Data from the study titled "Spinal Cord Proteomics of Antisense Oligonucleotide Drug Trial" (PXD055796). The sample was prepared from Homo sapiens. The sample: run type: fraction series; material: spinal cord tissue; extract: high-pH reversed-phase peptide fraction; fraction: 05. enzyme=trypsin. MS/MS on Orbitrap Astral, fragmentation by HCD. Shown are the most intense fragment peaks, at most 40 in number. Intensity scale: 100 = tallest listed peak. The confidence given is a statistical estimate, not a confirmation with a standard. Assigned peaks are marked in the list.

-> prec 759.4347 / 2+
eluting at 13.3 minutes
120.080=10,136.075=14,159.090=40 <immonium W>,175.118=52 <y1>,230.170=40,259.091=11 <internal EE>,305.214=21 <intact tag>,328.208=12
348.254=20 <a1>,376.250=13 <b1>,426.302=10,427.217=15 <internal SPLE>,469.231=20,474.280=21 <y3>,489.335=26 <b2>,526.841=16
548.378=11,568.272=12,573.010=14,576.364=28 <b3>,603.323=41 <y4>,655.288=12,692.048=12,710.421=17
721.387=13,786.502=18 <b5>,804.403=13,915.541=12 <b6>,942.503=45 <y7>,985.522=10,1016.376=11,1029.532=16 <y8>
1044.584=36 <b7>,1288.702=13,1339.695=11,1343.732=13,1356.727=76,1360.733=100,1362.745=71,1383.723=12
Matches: {"(tmtpro)-ALSPLEEWLR": 0.99}
Molecular formula: C64[13C]7H113N15[15N]2O19; Theoretical neutral mass: 1516.8574 Da; Intensity explained: 43%; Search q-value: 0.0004; Protein match: Valine--tRNA ligase (VARS1, P26640); Position in protein: 138-147; Organism: Homo sapiens; Measured neutral mass: 1516.855 Da; Residues whose order the peaks leave open: P4-L5, W8-L9